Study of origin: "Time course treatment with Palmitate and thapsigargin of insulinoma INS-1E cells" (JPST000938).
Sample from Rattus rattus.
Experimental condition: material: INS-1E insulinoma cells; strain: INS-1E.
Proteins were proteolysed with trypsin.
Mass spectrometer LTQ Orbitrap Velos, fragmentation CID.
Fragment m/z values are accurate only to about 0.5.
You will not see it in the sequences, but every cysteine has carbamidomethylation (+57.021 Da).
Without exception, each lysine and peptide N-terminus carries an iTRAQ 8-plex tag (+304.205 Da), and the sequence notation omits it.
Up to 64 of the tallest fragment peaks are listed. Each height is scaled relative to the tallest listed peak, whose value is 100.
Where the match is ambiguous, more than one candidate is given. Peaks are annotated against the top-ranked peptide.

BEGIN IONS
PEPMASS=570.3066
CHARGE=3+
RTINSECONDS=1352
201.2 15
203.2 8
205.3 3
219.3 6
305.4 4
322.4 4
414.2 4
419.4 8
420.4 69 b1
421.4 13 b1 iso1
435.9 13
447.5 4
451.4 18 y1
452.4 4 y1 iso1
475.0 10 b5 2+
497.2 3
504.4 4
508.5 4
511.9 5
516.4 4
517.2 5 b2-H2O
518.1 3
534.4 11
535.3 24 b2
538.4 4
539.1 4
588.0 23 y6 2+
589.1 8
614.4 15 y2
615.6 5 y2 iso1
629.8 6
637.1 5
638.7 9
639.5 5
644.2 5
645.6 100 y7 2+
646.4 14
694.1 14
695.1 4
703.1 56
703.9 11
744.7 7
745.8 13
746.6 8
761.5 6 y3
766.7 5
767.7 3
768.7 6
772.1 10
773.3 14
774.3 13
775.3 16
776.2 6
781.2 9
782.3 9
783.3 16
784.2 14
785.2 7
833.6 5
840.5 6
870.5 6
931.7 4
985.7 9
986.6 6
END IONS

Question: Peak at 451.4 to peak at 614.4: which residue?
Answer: Peak-to-peak difference 163.0; matches tyrosine (Y), residue mass 163.1.

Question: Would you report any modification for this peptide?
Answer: None to report.

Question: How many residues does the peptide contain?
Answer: It contains 8 residues.

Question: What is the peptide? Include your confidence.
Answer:
1. DDREQFYK - 95%

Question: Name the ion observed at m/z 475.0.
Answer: The ion at m/z 475.0 is b5 2+, corresponding to the first 5 residues (DDREQ), charge 2+.

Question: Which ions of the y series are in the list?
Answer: y1, y2, y3, y6 and y7.

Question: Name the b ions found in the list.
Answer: b1, b2 and b5.

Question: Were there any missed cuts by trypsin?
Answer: 1 found, after R3.